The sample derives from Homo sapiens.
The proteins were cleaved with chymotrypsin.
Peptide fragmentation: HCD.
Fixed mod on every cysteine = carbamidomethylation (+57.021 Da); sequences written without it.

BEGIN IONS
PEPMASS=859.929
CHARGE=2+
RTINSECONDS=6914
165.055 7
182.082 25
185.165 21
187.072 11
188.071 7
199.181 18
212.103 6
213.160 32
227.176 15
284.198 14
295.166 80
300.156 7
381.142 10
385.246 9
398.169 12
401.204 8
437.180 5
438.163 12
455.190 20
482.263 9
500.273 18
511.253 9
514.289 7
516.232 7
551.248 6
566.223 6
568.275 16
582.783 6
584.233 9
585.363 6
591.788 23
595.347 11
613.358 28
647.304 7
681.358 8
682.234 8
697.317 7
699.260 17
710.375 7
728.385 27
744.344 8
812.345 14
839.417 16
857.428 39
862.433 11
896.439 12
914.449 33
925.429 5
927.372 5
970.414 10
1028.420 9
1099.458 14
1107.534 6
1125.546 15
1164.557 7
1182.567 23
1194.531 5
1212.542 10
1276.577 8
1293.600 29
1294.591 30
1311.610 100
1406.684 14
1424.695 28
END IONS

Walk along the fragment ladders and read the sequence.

The neutral mass calculated from the precursor m/z 859.929 and charge 2+ is 1717.843 Da.

y series, C-terminal residue first, counted from water plus a proton (19.018):
y1 182.082: +163.064 = Y
y2 295.166: +113.084 = L/I
y? 862.433: +567.267 = an open gap
From the final y ion to the full peptide (MH+): 856.42 = an open gap

b series, N-terminal residue first, counted from a proton (1.007):
b2 213.160: +212.153 = a gap, perhaps L/I + V
b3 284.198: +71.038 = A
b4 385.246: +101.048 = T
b5 500.273: +115.027 = D
b6 613.358: +113.085 = L/I
b7 728.385: +115.027 = D
b8 857.428: +129.043 = E
b9 914.449: +57.021 = G
b11 1125.546: +211.097 = a gap, perhaps N + P
b12 1182.567: +57.021 = G
b13 1311.610: +129.043 = E
b14 1424.695: +113.085 = L/I
What remains between the final b ion and the whole peptide (MH+, less water)? 276.15 = a gap, perhaps L/I + Y

Combined: {212.153}ATDLDEG{211.097}GELLY. These steps give only the mass of each gap. L stands for leucine or isoleucine, which have the same mass.

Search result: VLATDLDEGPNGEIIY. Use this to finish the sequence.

- VL: calculated 212.152, observed 212.153
- PN: calculated 211.096, observed 211.097
The whole peptide comes to 1717.841 Da, against 1717.843 measured.

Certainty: 99%
Assignments: 182.082 = y1 | 295.166 = y2 | 862.433 = y8 | 213.160 = b2 | 284.198 = b3 | 385.246 = b4 | 500.273 = b5 | 613.358 = b6 | 728.385 = b7 | 857.428 = b8 | 914.449 = b9 | 1125.546 = b11 | 1182.567 = b12 | 1311.610 = b13 | 1424.695 = b14 | 482.263 = b5-H2O | 595.347 = b6-H2O | 710.375 = b7-H2O | 839.417 = b8-H2O | 896.439 = b9-H2O | 1107.534 = b11-H2O | 1164.557 = b12-H2O | 1293.600 = b13-H2O | 1294.591 = b13-NH3 | 1406.684 = b14-H2O | 185.165 = a2 | 585.363 = a6 | 187.072 = int. EG | 199.181 = int. II-CO | 212.103 = int. PN | 227.176 = int. II | 300.156 = int. GEI | 398.169 = int. EGPN | 401.204 = int. LATD | 511.253 = int. PNGEI